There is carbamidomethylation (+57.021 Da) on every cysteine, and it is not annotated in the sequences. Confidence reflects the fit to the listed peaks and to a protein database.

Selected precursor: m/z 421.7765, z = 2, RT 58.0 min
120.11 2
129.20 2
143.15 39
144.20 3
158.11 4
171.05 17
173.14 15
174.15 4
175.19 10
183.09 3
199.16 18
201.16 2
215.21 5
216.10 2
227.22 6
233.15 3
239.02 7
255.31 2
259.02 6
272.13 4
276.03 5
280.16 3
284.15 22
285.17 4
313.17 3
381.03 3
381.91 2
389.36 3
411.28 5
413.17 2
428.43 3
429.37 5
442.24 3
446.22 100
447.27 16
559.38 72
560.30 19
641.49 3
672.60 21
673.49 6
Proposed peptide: GLIIGLTR [0.99]
Modifications: none
Molecular formula: C38H71N11O10
Explained intensity: 75%
Protein match: Glycerol kinase (glpK, A9W8T7)
What each peak is:
120.11 2 ?
129.20 2 ?
143.15 39 a2
144.20 3 ?
158.11 4 y1-NH3
171.05 17 b2
173.14 15 ?
174.15 4 ?
175.19 10 y1
183.09 3 ?
199.16 18 ?
201.16 2 ?
215.21 5 ?
216.10 2 ?
227.22 6 ?
233.15 3 ?
239.02 7 ?
255.31 2 ?
259.02 6 y2-NH3
272.13 4 ?
276.03 5 y2
280.16 3 ?
284.15 22 b3
285.17 4 ?
313.17 3 ?
381.03 3 ?
381.91 2 ?
389.36 3 y3
411.28 5 ?
413.17 2 ?
428.43 3 ?
429.37 5 ?
442.24 3 ?
446.22 100 y4
447.27 16 y4 M+1
559.38 72 y5
560.30 19 y5 M+1
641.49 3 ?
672.60 21 y6
673.49 6 y6 M+1

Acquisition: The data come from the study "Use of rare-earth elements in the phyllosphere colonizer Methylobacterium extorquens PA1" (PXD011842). This one is from Methylorubrum extorquens PA1. Protein digestion was performed with trypsin. Instrument and fragmentation method: Orbitrap Fusion, HCD. Expect fragment mass errors of up to 0.5 m/z.